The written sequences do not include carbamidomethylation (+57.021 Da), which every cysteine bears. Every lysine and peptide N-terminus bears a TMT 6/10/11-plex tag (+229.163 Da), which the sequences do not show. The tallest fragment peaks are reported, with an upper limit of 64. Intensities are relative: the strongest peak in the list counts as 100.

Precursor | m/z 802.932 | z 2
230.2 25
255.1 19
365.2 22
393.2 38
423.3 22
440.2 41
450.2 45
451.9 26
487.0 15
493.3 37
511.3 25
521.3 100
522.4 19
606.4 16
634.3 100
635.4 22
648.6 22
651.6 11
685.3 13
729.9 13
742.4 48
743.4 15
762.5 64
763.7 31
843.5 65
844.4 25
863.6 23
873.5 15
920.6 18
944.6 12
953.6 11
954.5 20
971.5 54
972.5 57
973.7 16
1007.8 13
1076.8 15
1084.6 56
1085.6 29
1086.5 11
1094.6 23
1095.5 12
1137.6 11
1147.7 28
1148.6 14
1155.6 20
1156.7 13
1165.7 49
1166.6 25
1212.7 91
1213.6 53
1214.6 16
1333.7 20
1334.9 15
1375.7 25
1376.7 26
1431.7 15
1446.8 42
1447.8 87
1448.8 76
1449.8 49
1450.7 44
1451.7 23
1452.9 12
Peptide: YGALQTGSSAPAPR 0.99
Chemical formula: C67[13C]4H114N19[15N]O22; Calculated mass: 1603.8521 Da; Matched intensity: 64%; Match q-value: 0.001; Protein match: W2 domain-containing protein (PECAL_6P11520, A0A8J2T1S9)
Assigned peaks:
255.1  y2-NH3
365.2  a1
393.2  b1
423.3  y4-NH3
440.2  y4
450.2  b2
493.3  a3
511.3  y5
521.3  b3
522.4  b3 13C
606.4  a4
634.3  b4
635.4  b4 13C
685.3  y7
742.4  y8
743.4  y8 13C
762.5  b5
843.5  y9
844.4  y9 13C
863.6  b6
920.6  b7
954.5  y10-NH3
971.5  y10
1084.6  y11
1085.6  y11 13C
1094.6  b9
1095.5  b9 13C
1137.6  y12-H2O or a10
1147.7  b10-H2O
1155.6  y12
1156.7  y12 13C
1165.7  b10
1166.6  b10 13C
1212.7  y13
1213.6  y13 13C
1333.7  b12
1334.9  b12 13C

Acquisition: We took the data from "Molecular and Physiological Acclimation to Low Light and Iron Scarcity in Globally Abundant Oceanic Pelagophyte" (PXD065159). Organism(s): Pelagomonas calceolata. Sample details: strain: CCMP1756; material: cells; medium: Aquil synthetic seawater; mixed conditions: iron replete, deplete and resupply at high and low light, day and night, plus pooled reference; fraction: 10. Protease for the digest: trypsin. Instrument: LTQ Orbitrap Velos, CID. Fragment tolerance: 0.5 m/z.